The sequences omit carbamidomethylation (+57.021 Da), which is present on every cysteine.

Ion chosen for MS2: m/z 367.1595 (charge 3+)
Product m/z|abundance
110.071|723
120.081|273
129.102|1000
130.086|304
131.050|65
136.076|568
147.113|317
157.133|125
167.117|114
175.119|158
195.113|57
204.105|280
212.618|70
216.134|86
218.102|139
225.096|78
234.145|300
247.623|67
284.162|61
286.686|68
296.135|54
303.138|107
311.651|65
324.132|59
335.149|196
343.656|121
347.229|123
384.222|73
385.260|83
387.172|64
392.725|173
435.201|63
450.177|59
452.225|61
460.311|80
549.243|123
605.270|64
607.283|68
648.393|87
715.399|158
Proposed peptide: YYSHVDCR, 99%
Matched intensity: 30%
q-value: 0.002
Protein: Periphilin-1 (Pphln1, Q8K2H1)
Location: 66-73
Measured neutral mass: 1098.457 Da
Ion assignments:
* 175.119 = y_1
* 335.149 = y_2
* 450.177 = y_3
* 549.243 = y_4
* 343.656 = y_5++
* 387.172 = y_6++
* 110.071 = immonium H
* 136.076 = immonium Y
Likely also present: KDAHSTLLSK, 3+, precursor 367.21. Ions: y_1 147.113, y_2 234.145, y_3 347.229, b_4 452.225, y_4 460.311, y_6 648.393

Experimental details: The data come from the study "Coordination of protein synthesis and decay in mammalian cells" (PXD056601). Taxonomy: Mus musculus. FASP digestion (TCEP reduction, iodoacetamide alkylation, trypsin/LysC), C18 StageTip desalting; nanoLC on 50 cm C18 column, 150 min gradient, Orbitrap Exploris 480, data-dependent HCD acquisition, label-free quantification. Cleavage enzyme: trypsin. Note that the data were acquired on Orbitrap Exploris 480 with HCD fragmentation.